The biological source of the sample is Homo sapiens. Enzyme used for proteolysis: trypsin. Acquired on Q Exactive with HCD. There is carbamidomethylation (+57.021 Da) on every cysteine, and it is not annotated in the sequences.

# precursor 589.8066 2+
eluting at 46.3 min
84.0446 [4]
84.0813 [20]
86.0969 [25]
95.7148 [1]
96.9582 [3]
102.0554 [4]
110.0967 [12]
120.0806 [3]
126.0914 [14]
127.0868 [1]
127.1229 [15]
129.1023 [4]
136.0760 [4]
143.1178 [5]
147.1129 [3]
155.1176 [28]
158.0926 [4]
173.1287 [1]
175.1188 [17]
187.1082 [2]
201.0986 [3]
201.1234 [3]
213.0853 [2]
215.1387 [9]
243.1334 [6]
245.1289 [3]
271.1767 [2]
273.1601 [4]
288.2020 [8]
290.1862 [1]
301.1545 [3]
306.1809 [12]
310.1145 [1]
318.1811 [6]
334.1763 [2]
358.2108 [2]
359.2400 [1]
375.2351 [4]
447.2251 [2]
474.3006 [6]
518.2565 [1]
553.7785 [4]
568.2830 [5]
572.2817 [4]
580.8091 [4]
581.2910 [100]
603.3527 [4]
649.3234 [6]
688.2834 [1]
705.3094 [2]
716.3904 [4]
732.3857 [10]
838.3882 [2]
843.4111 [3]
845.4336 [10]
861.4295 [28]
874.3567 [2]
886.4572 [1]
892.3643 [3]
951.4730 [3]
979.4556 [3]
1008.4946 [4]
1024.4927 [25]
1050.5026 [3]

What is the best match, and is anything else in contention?
[Delta:H(2)C(2)]-KYEEEVSLR (0.90)

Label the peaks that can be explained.
84.0446 = imm(E-H2O), 84.0813 = imm(K-NH3), 86.0969 = imm(L/I), 102.0554 = imm(E), 127.1229 = a1, 136.0760 = imm(Y), 155.1176 = b1, 158.0926 = y1-NH3, 173.1287 = internal SL-CO, 175.1188 = y1, 187.1082 = internal VS, 201.1234 = internal SL, 271.1767 = y2-NH3, 288.2020 = y2, 290.1862 = a2, 301.1545 = b2-NH3, 318.1811 = b2, 358.2108 = y3-NH3, 375.2351 = y3, 447.2251 = b3, 474.3006 = y4, 581.2910 = p-NH3^2, 603.3527 = y5, 688.2834 = b5-NH3, 705.3094 = b5, 732.3857 = y6, 843.4111 = y7-H2O, 861.4295 = y7, 1024.4927 = y8

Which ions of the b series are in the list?
b1, b2, b3 and b5.

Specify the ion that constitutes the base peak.
The ion p-NH3^2 gives the peak at m/z 581.2910; it corresponds to the whole peptide after loss of ammonia.